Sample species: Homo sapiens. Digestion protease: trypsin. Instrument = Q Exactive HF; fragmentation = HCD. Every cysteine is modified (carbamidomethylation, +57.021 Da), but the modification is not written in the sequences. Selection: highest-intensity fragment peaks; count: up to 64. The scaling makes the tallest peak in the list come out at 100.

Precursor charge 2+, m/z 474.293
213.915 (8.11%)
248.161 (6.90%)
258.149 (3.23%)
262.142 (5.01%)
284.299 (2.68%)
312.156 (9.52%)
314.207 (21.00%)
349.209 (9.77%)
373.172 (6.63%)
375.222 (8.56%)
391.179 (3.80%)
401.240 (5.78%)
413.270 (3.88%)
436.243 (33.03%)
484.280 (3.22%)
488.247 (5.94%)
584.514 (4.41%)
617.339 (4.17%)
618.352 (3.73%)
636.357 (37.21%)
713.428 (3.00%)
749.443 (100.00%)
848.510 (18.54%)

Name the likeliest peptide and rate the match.
VVLK[+72.0211]STTK
Est. probability: 90%

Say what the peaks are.
248.161  y2+
314.207  LK[+72.0211] internal
349.209  y3+
375.222  y6++
401.240  b7++
436.243  y4+
618.352  y5-H2O+
636.357  y5+
749.443  y6+
848.510  y7+